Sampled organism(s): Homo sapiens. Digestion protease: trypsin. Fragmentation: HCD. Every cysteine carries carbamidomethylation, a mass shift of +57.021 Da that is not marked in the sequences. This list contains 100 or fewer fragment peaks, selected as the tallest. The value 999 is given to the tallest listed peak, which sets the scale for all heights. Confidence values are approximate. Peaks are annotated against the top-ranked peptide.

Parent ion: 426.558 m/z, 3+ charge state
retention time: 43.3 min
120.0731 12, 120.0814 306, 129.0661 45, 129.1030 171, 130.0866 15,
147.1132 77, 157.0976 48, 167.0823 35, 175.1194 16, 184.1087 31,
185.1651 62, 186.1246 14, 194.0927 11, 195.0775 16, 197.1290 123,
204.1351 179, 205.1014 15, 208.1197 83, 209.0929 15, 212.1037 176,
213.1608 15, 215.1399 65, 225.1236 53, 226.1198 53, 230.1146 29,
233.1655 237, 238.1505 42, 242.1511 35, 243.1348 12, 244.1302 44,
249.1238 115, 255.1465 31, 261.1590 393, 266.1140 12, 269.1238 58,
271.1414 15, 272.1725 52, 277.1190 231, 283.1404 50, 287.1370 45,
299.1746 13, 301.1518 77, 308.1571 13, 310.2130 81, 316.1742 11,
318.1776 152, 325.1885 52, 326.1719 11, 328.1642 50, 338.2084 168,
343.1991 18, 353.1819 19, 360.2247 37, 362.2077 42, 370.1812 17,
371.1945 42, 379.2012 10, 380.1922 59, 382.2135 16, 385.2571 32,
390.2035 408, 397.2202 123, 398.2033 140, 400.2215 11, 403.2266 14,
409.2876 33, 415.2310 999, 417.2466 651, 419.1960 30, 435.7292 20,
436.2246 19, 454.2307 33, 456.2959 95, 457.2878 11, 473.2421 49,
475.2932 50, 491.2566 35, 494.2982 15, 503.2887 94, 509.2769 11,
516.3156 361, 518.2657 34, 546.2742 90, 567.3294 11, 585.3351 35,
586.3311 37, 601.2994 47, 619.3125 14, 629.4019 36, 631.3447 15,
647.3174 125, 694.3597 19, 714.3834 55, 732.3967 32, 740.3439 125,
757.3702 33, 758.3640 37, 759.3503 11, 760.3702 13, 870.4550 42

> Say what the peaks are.
147.1132 -> y1 +K | 204.1351 -> y2 +G | 318.1776 -> y3 +N | 415.2310 -> y4 +P | 208.1197 -> y4(2+) | 546.2742 -> y5 +M | 647.3174 -> y6 +T | 261.1590 -> b2 +IF | 390.2035 -> b3 +E | 503.2887 -> b4 +I | 631.3447 -> b5 +Q | 732.3967 -> b6 +T | 129.1030 -> y1-H2O | 130.0866 -> y1-NH3 | 186.1246 -> y2-H2O | 301.1518 -> y3-NH3 | 397.2202 -> y4-H2O | 398.2033 -> y4-NH3 | 757.3702 -> y7-H2O | 870.4550 -> y8-H2O | 435.7292 -> y8-H2O(2+) | 436.2246 -> y8-NH3(2+) | 714.3834 -> b6-H2O | 233.1655 -> a2 | 362.2077 -> a3 | 475.2932 -> a4 | 184.1087 -> PN-CO internal | 212.1037 -> PN internal | 215.1399 -> EI-CO internal | 225.1236 -> EI-H2O internal | 230.1146 -> QT internal | 242.1511 -> IQ internal | 243.1348 -> EI internal | 249.1238 -> FE-CO internal | 269.1238 -> PNG internal | 277.1190 -> FE internal | 325.1885 -> IQT-H2O internal | 343.1991 -> IQT internal | 353.1819 -> EIQ-H2O internal | 371.1945 -> EIQ internal | 518.2657 -> FEIQ internal | 120.0814 -> F immonium

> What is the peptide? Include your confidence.
IFEIQTMPNGK - 99%

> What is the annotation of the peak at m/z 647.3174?
Identity of m/z 647.3174: y6 - the last 6 residues (TMPNGK), charge 1+.